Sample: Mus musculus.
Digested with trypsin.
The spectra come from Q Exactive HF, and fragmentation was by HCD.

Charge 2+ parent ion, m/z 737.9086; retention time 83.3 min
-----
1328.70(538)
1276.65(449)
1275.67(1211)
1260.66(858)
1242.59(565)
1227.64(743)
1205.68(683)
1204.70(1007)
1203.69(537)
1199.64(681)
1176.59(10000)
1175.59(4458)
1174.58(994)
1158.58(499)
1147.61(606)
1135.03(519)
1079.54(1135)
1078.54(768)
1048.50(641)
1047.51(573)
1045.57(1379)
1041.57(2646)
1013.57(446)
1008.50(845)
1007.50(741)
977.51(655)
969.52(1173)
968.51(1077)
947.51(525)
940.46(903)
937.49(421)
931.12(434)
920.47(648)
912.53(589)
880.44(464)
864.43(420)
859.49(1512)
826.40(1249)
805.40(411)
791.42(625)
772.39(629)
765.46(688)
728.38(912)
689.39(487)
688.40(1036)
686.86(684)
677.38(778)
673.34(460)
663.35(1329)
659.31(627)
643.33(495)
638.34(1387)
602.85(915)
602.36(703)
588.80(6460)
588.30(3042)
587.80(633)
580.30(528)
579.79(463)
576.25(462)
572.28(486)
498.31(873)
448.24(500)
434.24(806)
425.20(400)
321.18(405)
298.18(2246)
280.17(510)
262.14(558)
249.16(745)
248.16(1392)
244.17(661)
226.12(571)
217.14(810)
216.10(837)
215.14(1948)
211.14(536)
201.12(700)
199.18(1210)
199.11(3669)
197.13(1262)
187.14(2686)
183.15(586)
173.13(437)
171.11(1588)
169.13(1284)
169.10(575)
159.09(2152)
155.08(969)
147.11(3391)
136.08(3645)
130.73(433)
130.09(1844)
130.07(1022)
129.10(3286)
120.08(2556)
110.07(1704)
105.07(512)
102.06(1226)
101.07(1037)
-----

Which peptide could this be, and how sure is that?
- IRVEPGLFEWTK (prob. 98%)

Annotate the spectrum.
{"y(1)": 147.11, "y(2)": 248.16, "y(3)": 434.24, "y(7)": 880.44, "y(8)": 977.51, "b(4)": 498.31, "b(7)": 765.46, "b(8)": 912.53, "b(9)": 1041.57, "b(10)": 1227.64, "b(11)": 1328.70, "y(1)-H2O": 129.10, "y(1)-NH3": 130.09, "a(9)": 1013.57, "imm E": 102.06, "imm F": 120.08, "imm W": 159.09}

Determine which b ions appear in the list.
b4, b7, b8, b9, b10 and b11.

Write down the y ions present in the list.
y1, y2, y3, y7 and y8.